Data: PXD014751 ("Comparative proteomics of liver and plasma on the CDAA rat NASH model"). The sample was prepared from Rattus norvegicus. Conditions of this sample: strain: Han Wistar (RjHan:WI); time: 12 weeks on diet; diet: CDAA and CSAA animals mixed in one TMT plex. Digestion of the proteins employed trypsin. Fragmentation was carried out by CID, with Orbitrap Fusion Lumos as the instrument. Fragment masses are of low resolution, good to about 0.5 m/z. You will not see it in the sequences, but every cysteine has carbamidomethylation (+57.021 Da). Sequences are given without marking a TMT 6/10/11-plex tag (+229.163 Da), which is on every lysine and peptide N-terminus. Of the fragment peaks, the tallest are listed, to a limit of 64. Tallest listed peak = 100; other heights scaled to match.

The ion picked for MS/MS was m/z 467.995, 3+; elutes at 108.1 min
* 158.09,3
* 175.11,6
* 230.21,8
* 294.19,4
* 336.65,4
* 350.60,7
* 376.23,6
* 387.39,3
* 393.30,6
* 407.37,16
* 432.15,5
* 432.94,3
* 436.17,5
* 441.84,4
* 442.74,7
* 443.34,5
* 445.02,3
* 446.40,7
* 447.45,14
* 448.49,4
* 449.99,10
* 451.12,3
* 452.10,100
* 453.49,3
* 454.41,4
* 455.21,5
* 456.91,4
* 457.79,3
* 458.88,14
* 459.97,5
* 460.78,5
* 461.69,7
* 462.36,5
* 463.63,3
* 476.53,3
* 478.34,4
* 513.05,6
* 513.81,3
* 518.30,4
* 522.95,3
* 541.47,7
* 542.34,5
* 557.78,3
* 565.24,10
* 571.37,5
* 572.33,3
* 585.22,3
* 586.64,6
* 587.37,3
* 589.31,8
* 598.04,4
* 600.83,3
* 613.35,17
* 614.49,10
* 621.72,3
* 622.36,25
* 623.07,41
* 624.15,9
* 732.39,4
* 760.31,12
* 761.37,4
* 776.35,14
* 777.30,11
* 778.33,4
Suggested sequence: KLLAAAK
Posterior probability: 80%
Alternative assignments: KILAAAK, 10%
Neutral mass: 1400.963 Da
Matched peaks for the leading candidate:
376.23  y1
407.37  b3^2+
447.45  y2
448.49  y2 iso1
518.30  y3
587.37  b1
589.31  y4